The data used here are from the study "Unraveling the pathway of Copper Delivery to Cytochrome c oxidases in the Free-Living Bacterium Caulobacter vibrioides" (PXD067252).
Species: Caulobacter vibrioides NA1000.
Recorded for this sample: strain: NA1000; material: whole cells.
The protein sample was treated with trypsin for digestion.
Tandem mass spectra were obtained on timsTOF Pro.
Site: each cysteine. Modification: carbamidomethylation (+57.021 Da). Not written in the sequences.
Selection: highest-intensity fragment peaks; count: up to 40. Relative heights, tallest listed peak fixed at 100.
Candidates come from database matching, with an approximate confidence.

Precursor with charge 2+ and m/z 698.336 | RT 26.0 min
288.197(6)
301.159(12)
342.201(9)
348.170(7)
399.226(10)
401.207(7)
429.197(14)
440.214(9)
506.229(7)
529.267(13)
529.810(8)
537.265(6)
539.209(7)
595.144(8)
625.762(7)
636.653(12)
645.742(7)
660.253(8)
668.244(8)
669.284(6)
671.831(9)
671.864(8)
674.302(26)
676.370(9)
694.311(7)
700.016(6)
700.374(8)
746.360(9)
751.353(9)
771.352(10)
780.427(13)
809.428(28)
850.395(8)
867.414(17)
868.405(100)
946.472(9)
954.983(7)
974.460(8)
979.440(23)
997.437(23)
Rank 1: ADLVEPPPEDDAK, probability 90%
Explained intensity: 41% | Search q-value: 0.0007 | Protein match: Uncharacterized protein (CCNA_00729, A0A0H3C7N4) | Position in protein: 230-242 | Protein's organism: Caulobacter vibrioides | Measured neutral mass: 1394.657 Da | Stretches of unproven order: A1-V4, P8-K13
Interpreted peaks:
- 674.302: y6
- 771.352: y7
- 868.405: y8
- 997.437: y9
- 399.226: b4
- 850.395: y8-H2O
- 979.440: y9-H2O
- 342.201: int. LVE